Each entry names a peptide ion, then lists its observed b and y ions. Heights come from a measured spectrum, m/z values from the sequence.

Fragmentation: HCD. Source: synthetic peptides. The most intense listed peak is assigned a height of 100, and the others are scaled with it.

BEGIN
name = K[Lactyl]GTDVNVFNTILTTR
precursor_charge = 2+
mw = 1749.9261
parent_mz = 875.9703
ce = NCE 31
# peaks
175.12  85 y1
258.14  87 b2
359.19  9 b3
377.21  53 y3
474.22  36 b4
490.30  36 y4
573.29  74 b5
603.38  24 y5
687.33  37 b6
704.43  6 y6
818.47  27 y7
965.54  52 y8
1047.51  13 b9
1064.61  49 y9
1178.65  100 y10
1261.64  17 b11
1277.72  23 y11
END

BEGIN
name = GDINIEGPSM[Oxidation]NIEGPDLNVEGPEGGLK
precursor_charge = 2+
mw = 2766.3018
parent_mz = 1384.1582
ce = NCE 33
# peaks
147.11  10 y1
260.20  8 y2
286.14  15 b3
374.24  41 y4
400.18  27 b4
513.27  19 b5
600.34  28 y6
657.36  100 y7
786.40  51 y8
885.47  14 y9
999.51  29 y10
1112.59  23 y11
1324.67  24 y13
1381.70  39 y14
1510.74  27 y15
END

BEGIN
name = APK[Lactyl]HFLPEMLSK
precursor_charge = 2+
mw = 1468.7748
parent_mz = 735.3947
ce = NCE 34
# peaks
147.11  50 y1
169.10  15 b2
234.14  99 y2
347.23  35 y3
369.21  86 b3
478.27  42 y4
496.76  14 b8(2+)
506.27  30 b4
551.29  15 y9(2+)
562.28  12 b9(2+)
651.35  9 y10(2+)
653.34  32 b5
699.88  27 y11(2+)
704.36  100 y6
766.42  56 b6
817.45  40 y7
964.52  45 y8
992.52  25 b8
1101.58  48 y9
1123.56  29 b9
1236.64  11 b10
1301.69  15 y10
END

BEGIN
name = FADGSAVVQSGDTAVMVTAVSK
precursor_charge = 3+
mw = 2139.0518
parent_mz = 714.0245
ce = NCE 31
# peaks
147.11  100 y1
219.11  39 b2
234.14  43 y2
333.21  27 y3
334.14  42 b3
391.16  7 b4
404.25  48 y4
453.26  2 y9(2+)
478.19  8 b5
505.30  20 y5
549.23  31 b6
561.30  54 y11(2+)
589.81  8 y12(2+)
604.37  21 y6
648.30  28 b7
697.35  9 y14(2+)
735.41  90 y7
796.42  22 y16(2+)
834.48  73 y8
905.51  31 y9
1121.59  10 y11
1134.51  10 b12
1178.61  27 y12
1306.59  14 b14
END

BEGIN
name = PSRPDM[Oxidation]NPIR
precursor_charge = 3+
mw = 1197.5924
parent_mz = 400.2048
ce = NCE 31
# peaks
171.10  13 b3(2+)
175.12  64 y1
185.09  3 b2
193.13  10 y3(2+)
277.14  42 b5(2+)
288.20  3 y2
341.19  5 b3
350.66  24 b6(2+)
385.26  55 y3
407.68  9 b7(2+)
429.71  4 y7(2+)
438.25  3 b4
499.30  21 y4
507.76  10 y8(2+)
551.28  100 y9(2+)
553.27  7 b5
646.33  4 y5
700.31  1 b6
814.35  4 b7
858.41  3 y7
END

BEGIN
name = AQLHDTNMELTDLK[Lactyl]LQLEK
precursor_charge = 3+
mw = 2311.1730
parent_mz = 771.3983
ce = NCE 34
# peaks
147.11  51 y1
200.10  17 b2
259.15  5 y4(2+)
276.16  31 y2
283.14  3 b5(2+)
389.24  50 y3
390.69  7 b7(2+)
450.25  17 b4
456.21  11 b8(2+)
472.29  5 y7(2+)
517.30  48 y4
520.73  17 b9(2+)
565.27  17 b5
627.79  7 b11(2+)
630.38  81 y5
666.32  16 b6
780.36  71 b7
830.50  59 y6
911.40  73 b8
943.58  39 y7
1040.45  100 b9
1058.61  56 y8
1153.53  24 b10
1159.66  57 y9
1254.58  7 b11
1272.74  24 y10
1369.61  18 b12
1482.69  18 b13
END

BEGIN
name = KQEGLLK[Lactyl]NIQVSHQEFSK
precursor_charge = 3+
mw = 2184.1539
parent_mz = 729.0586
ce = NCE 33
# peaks
147.11  34 y1
234.14  25 y2
257.16  8 b2
381.21  15 y3
388.19  9 y6(2+)
431.71  11 y7(2+)
435.26  9 b7(2+)
481.24  7 y8(2+)
492.28  14 b8(2+)
510.26  12 y4
548.82  28 b9(2+)
556.31  26 b5
638.31  22 y5
669.39  49 b6
758.89  12 y12(2+)
775.37  35 y6
815.43  10 y13(2+)
862.41  100 y7
869.51  25 b7
900.49  11 y15(2+)
902.98  17 b15(2+)
961.47  77 y8
965.01  12 y16(2+)
983.55  46 b8
1089.53  50 y9
1096.64  23 b9
1202.62  19 y10
1224.69  6 b10
1316.66  35 y11
1516.78  11 y12
END

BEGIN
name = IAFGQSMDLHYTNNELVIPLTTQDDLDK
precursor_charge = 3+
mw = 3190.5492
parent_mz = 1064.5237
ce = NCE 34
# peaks
147.11  19 y1
185.13  17 b2
332.20  13 b3
375.22  11 y3
605.28  12 y5
834.38  13 y7
935.43  33 y8
1100.52  12 b10
1145.57  100 y10
END

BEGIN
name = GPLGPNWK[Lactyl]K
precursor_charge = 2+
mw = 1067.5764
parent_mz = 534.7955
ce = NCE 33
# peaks
147.11  10 y1
155.08  83 b2
268.17  11 b3
325.19  11 b4
347.23  21 y2
372.71  6 y5(2+)
401.22  3 y6(2+)
422.24  1 b5
457.76  1 y7(2+)
506.28  9 y8(2+)
533.31  15 y3
536.28  2 b6
647.35  7 y4
722.36  1 b7
744.40  41 y5
801.43  100 y6
914.51  41 y7
922.48  1 b8
END

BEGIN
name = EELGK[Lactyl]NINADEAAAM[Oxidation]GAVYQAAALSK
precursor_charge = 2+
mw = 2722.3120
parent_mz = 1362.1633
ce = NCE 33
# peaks
147.11  30 y1
234.14  68 y2
259.09  33 b2
347.23  42 y3
418.27  75 y4
489.30  85 y5
560.34  78 y6
629.31  32 b5
688.40  52 y7
743.36  34 b6
851.46  100 y8
856.44  49 b7
950.53  33 y9
1041.52  19 b9
1078.59  46 y11
1225.62  29 y12
1296.66  26 y13
1297.64  40 y25(2+)
1367.70  44 y14
END